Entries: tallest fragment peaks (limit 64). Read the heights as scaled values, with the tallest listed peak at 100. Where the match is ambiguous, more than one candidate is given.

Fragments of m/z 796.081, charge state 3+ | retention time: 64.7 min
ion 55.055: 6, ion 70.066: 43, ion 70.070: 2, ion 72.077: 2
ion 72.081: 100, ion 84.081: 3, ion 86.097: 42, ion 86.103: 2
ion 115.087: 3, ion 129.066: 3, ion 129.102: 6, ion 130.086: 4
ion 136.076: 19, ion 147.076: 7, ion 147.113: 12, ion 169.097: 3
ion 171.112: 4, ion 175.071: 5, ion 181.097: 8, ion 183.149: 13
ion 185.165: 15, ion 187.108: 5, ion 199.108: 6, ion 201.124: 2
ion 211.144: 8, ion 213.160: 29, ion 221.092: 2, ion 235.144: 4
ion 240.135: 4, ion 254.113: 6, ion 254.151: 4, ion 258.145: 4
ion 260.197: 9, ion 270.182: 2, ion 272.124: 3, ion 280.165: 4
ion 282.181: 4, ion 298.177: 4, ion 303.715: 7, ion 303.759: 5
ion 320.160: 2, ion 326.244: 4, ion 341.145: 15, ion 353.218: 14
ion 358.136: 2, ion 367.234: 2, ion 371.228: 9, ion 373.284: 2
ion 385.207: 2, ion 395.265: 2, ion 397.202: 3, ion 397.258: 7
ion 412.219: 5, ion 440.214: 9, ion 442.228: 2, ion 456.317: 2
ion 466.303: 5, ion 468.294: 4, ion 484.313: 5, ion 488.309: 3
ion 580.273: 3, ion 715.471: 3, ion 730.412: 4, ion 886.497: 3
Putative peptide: SSPLADSTNLAAAVSGTDLFAHLK (strong)
Chemical formula: C104H168N28O36
Monoisotopic mass: 2385.2176 Da
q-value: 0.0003
Protein's organism: Fructobacillus tropaeoli
Peak identities:
  147.113 y1
  260.197 y2
  397.258 y3
  468.294 y4
  175.071 b2
  272.124 b3
  385.207 b4
  129.102 y1-H2O
  130.086 y1-NH3
  254.113 b3-H2O
  147.076 a2
  169.097 int VS-H2O
  171.112 int AV
  183.149 int PL-CO
  187.108 int VS
  211.144 int PL
  240.135 int AVS-H2O
  258.145 int AVS
  280.165 int SPL-H2O
  282.181 int PLA
  298.177 int SPL
  70.066 Imm-P
  72.081 Imm-V
  84.081 Imm-K-NH3
  86.097 Imm-L/I

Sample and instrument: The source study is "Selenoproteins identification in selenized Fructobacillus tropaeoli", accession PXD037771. Source species: Fructobacillus tropaeoli. The protein sample was treated with trypsin for digestion. The measurements used Q Exactive HF as the mass spectrometer and HCD for fragmentation.